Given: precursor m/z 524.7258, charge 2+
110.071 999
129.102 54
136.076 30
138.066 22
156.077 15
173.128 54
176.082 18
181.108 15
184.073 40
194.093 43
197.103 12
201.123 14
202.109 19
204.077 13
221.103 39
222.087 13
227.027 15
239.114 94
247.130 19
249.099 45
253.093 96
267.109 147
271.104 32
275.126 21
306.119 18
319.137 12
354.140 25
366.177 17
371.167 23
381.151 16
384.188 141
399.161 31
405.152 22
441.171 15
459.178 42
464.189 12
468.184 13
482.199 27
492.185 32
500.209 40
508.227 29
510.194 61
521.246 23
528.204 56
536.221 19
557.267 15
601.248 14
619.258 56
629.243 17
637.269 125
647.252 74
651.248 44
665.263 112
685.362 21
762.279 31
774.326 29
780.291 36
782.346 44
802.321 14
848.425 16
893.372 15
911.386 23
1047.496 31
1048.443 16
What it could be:
- HESSSHHDL [confident, 99%]
Modified residues: none; Molecular formula: C42H61N15O17; Intensity explained: 71%; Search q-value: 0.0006; Species: Homo sapiens; Stretches of unproven order: none
Explained peaks:
mz,ion
110.07,imm H
239.11,a_2
247.13,y_2
249.10,b_2-18
253.09,internal HD
267.11,b_2
275.13,internal HH
354.14,b_3
366.18,y_3-18
384.19,y_3
399.16,internal SSSH
441.17,b_4
459.18,b_8^2
500.21,a_5
510.19,b_5-18
521.25,y_4
528.20,b_5
637.27,a_6
647.25,b_6-18
665.26,b_6
774.33,a_7
782.35,y_7
802.32,b_7
893.37,y_8-18
911.39,y_8
1048.44,precursor

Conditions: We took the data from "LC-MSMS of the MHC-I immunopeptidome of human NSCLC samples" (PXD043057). The sample derives from Homo sapiens. Conditions of this sample: material: lung tumor tissue; clinical group: non-small cell lung carcinoma; extract: MHC class I immunoprecipitation (W6/32), eluted peptides. The workflow contained no protease digestion step. The experiment used orbitrap as its mass spectrometer.